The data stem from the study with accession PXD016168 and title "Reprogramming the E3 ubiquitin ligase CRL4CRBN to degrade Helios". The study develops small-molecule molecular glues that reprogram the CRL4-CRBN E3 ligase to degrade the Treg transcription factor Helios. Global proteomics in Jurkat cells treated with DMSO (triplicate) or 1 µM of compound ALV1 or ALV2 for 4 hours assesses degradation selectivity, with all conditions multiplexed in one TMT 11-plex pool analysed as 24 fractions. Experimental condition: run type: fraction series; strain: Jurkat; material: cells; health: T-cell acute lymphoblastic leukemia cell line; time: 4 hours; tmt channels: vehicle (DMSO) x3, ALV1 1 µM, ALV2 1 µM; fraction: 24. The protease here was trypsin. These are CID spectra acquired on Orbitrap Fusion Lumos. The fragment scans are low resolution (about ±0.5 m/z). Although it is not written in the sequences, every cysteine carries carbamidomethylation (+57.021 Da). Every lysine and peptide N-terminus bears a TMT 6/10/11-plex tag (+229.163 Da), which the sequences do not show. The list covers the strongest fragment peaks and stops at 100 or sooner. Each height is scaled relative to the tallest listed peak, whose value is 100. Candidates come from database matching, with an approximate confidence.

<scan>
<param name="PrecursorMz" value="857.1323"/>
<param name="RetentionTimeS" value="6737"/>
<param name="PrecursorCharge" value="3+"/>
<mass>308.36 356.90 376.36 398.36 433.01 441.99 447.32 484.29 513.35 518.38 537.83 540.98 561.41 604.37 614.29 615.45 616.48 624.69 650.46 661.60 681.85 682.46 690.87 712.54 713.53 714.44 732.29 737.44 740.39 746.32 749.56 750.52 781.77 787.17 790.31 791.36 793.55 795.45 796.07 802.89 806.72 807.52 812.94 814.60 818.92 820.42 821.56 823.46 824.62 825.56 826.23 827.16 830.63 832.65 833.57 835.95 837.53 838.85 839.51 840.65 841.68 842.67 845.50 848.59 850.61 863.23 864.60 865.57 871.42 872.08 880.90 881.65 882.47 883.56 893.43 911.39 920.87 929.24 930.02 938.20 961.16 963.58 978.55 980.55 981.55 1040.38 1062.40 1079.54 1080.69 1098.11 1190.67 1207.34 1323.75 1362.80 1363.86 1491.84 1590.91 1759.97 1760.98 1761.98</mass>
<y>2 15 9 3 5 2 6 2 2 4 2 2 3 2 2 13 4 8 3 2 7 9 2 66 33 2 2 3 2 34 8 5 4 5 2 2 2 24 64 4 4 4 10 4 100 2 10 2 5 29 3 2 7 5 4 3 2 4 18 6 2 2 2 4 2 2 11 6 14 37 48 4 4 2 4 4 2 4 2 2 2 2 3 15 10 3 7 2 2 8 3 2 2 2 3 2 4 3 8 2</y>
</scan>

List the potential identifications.
LGLHVTPSNVDQVST(ph)PPAAK 98%

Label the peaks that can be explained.
376.36 = y1, 518.38 = y3, 615.45 = y4, 308.36 = y4++, 712.54 = y5, 356.90 = y5++, 893.43 = y6, 980.55 = y7, 513.35 = b3, 650.46 = b4, 749.56 = b5, 850.61 = b6, 1362.80 = b11, 681.85 = b11++, 746.32 = b12++, 398.36 = y6-H3PO4++, 1190.67 = y9-NH3, 1323.75 = y11-H3PO4, 832.65 = b6-H2O, 1759.97 = b15-H3PO4, 880.90 = b15-H3PO4++, 929.24 = b16-H3PO4++, 795.45 = b13++ or y6-H3PO4, 616.48 = y4 M+1, 713.53 = y5 M+1, 750.52 = b5 M+1, 981.55 = y7 M+1